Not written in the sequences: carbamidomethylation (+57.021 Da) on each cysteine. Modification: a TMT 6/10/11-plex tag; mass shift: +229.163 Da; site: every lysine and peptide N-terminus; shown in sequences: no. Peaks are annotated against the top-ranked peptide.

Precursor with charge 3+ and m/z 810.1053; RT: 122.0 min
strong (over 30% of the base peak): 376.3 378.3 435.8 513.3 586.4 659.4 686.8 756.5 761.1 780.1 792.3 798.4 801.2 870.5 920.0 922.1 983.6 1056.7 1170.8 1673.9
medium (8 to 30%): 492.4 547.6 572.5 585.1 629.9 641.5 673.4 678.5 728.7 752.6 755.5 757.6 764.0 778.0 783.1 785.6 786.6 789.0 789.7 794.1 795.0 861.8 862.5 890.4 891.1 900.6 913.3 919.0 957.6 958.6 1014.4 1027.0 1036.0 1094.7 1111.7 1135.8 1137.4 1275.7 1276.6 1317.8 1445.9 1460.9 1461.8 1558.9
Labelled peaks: 376.3 (y1+); 378.3 (y4++); 435.8 (y5++); 492.4 (y6++); 513.3 (y2+); 586.4 (b3+); 629.9 (y8++); 641.5 (y3+); 659.4 (b11++); 686.8 (y9++); 755.5 (y4+); 756.5 (b5+); 757.6 (b5+ iso1); 780.1 (b13++); 785.6 (a6+); 870.5 (y5+); 900.6 (b7+); 922.1 (y15++); 957.6 (b8+); 983.6 (y6+); 1027.0 (b17++ or y17-H2O++); 1036.0 (y17++); 1056.7 (b9+); 1111.7 (y7+); 1170.8 (b10+); 1317.8 (b11+); 1445.9 (b12+); 1558.9 (b13+); 1673.9 (b14+)
Top candidate: QIDGIGSGVNFQLN(deam)NQHK [strong, 95%]; QIDGIGSGVNFQLNN(deam)QHK [very weak, 5%]
Modifications: deamidation on N14 | Formula: C100[13C]8H172N28[15N]2O33 | Matched intensity: 55% | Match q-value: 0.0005 | Protein match: F-box only protein 4 (FBXO4, Q9UKT5) | Residues: 213-230 | Neutral mass: 2427.294 Da

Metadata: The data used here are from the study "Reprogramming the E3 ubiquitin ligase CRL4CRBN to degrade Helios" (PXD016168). The sample comes from Homo sapiens. Digestion of the proteins employed trypsin. The spectra come from Orbitrap Fusion Lumos, and fragmentation was by CID. Fragment tolerance: 0.5 m/z.